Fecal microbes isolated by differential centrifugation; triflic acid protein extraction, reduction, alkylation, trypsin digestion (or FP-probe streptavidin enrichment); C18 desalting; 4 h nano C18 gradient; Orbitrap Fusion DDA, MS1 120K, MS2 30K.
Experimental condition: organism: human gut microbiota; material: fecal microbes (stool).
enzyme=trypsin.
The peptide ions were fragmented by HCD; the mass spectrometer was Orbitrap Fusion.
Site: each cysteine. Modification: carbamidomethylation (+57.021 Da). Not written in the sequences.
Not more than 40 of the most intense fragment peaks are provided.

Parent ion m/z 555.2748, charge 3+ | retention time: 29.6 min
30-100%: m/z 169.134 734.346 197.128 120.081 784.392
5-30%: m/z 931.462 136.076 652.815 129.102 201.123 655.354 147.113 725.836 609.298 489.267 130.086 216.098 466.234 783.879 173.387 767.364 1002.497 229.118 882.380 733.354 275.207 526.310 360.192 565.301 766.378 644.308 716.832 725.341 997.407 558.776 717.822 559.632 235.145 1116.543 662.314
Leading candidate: PVYSTNAFEENHKK (prob. 99%)
PTMs: none
Calculated mass: 1662.8002 Da
Precursor mass error: +1.4 ppm
Bonds covered: 12 of 13
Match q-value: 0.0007
Neutral mass: 1662.803 Da
Residues whose order the peaks leave open: N11-H12
Matched peaks: 120.081 is F immonium | 129.102 is y1-18 | 130.086 is y1-17 | 136.076 is Y immonium | 147.113 is y1 | 169.134 is a2 | 197.128 is b2 | 216.098 is int TN | 275.207 is y2 | 360.192 is b3 | 466.234 is y7^2 | 526.310 is y4 | 558.776 is y9^2 | 609.298 is y10^2 | 644.308 is b6-18 | 652.815 is y11^2 | 655.354 is y5 | 662.314 is b6 | 725.341 is y12-18^2 | 725.836 is y12-17^2 | 733.354 is b7 | 734.346 is y12^2 | 766.378 is y6-18 | 767.364 is y6-17 | 783.879 is y13^2 | 784.392 is y6 | 931.462 is y7 | 1002.497 is y8 | 1116.543 is y9